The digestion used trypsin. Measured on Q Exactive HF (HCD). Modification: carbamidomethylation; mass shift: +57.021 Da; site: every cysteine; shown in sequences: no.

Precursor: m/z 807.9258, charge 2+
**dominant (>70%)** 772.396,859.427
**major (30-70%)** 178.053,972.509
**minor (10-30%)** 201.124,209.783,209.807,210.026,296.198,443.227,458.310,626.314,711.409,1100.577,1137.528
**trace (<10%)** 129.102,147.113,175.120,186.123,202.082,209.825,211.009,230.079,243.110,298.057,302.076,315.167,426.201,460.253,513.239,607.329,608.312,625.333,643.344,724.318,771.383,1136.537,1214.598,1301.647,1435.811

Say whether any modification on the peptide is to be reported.
No, none.

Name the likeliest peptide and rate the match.
ISLSNQLSPSQNAQK
Confidence: almost certain

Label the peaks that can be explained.
  859.427 y8
  772.396 y7
  972.509 y9
  201.124 b2
  296.198 b3-H2O
  626.314 b6-NH3
  1100.577 y10
  443.227 y4-NH3
  460.253 y4
  643.344 b6
  625.333 b6-H2O
  129.102 y1-H2O
  1301.647 y12
  202.082 SN internal
  243.110 NQ internal
  315.167 LSN internal
  147.113 y1

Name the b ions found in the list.
b2 and b6.